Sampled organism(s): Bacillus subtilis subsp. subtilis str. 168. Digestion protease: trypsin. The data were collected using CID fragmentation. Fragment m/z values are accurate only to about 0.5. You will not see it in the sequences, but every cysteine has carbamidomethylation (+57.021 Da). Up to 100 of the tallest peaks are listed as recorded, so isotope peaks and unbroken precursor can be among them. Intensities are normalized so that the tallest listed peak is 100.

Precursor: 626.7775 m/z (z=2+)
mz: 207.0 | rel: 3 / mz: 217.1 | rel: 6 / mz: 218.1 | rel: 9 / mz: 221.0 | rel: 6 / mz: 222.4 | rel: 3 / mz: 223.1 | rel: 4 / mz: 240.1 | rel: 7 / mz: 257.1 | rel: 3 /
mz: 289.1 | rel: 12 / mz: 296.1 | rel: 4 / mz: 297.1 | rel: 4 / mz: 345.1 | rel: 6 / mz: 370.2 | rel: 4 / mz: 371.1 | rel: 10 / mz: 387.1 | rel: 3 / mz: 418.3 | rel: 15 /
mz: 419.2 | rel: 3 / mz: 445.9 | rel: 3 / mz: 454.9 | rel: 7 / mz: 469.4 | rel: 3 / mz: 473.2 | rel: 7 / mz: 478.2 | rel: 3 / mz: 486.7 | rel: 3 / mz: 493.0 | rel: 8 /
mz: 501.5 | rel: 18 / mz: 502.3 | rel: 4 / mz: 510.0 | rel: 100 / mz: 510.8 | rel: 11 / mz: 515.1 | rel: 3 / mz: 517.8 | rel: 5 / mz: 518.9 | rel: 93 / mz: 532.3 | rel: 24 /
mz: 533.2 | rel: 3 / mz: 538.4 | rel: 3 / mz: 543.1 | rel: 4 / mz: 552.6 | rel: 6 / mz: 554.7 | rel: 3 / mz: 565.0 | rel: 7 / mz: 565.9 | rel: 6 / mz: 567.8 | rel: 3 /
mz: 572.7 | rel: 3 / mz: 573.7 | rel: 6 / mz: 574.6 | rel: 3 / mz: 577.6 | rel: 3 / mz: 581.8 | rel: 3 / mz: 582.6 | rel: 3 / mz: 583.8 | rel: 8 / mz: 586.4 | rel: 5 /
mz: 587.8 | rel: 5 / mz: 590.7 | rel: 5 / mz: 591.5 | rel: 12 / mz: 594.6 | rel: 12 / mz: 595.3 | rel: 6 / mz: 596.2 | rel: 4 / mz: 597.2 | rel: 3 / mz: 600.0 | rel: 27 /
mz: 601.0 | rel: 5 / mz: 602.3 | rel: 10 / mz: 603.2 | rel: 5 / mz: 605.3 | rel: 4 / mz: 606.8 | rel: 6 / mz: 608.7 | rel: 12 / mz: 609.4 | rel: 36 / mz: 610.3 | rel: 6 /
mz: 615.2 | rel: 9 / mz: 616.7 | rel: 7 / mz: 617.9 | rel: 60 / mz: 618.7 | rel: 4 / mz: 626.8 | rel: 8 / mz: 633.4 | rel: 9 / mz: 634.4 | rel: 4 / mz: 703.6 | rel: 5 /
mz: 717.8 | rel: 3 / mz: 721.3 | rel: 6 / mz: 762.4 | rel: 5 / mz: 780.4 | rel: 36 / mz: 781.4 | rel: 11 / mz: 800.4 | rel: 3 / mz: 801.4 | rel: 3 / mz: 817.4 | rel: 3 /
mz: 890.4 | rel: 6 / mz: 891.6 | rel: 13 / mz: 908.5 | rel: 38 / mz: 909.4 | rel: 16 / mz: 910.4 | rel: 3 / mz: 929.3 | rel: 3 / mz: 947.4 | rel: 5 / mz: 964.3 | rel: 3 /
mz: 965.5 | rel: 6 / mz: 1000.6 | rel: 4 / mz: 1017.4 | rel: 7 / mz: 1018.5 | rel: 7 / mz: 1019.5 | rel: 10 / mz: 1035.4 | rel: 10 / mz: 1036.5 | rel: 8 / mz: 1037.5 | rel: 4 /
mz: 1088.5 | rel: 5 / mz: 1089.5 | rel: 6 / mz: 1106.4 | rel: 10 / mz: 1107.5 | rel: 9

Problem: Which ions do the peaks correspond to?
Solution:
m/z 218.1: y2
m/z 289.1: y3
m/z 418.3: y4
m/z 532.3: y5
m/z 633.4: y6
m/z 780.4: y7
m/z 908.5: y8
m/z 1036.5: y9
m/z 518.9: y9²⁺
m/z 217.1: b2
m/z 345.1: b3
m/z 473.2: b4
m/z 721.3: b6
m/z 964.3: b8
m/z 1035.4: b9
m/z 1106.4: b10
m/z 762.4: y7-H2O
m/z 890.4: y8-H2O
m/z 1019.5: y9-NH3
m/z 510.0: y9-H2O²⁺
m/z 602.3: b5-H2O
m/z 817.4: b7-H2O
m/z 947.4: b8-NH3
m/z 1017.4: b9-H2O
m/z 1088.5: b10-H2O
m/z 1089.5: b10-NH3
m/z 617.9: precursor-H2O²⁺
m/z 419.2: y4 13C
m/z 533.2: y5 13C
m/z 634.4: y6 13C
m/z 781.4: y7 13C
m/z 909.4: y8 13C
m/z 1037.5: y9 13C
m/z 1107.5: b10 13C

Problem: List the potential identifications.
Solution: SEQQM(+15.99)TNEAAK
Probability correct: 0.99
Competing matches: none in contention

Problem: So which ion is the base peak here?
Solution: The peak at m/z 510.0 is y9-H2O²⁺: the last 9 residues (QQMTNEAAK), charge 2+ after loss of water.

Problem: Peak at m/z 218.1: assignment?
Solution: The ion at m/z 218.1 is y2, corresponding to the last 2 residues (AK), charge 1+.

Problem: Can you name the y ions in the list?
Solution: y2, y3, y4, y5, y6, y7, y8 and y9.